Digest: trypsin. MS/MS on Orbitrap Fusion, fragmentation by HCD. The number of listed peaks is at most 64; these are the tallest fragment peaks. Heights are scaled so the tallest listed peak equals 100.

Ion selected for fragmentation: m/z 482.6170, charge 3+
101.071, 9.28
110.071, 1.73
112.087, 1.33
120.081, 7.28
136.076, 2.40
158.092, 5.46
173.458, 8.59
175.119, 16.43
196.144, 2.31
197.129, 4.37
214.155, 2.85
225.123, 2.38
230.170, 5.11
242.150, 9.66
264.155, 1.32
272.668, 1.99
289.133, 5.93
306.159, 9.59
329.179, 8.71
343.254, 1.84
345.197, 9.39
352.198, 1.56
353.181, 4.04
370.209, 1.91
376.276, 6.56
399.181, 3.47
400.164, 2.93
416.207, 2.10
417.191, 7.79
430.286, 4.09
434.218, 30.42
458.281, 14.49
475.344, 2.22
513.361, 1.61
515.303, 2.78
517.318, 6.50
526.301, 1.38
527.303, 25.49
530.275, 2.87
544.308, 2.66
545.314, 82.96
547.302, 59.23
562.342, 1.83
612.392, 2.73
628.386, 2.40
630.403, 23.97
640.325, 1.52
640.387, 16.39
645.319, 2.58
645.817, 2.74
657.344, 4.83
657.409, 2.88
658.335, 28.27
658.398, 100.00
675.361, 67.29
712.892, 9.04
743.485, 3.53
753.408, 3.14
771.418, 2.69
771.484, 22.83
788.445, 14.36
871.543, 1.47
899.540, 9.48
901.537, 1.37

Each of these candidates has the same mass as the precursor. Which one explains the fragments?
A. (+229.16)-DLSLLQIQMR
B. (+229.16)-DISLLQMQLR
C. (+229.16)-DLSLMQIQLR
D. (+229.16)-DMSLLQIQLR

A

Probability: 99%
Identified fragments: 101.071 (Q immonium) | 112.087 (R-NH3 immonium) | 158.092 (y1-NH3) | 175.119 (y1) | 214.155 (internal LQ-CO) | 230.170 (whole tag) | 242.150 (internal LQ) | 289.133 (y2-NH3) | 306.159 (y2) | 345.197 (b1) | 370.209 (internal QIQ) | 416.207 (y3-H2O) | 417.191 (y3-NH3) | 430.286 (a2) | 434.218 (y3) | 458.281 (b2) | 517.318 (a3) | 527.303 (b3-H2O) | 530.275 (y4-NH3) | 545.314 (b3) | 547.302 (y4) | 630.403 (a4) | 640.387 (b4-H2O) | 658.335 (y5-NH3) | 658.398 (b4) | 675.361 (y5) | 743.485 (a5) | 771.418 (y6-NH3) | 771.484 (b5) | 788.445 (y6) | 871.543 (a6) | 899.540 (b6) | 901.537 (y7)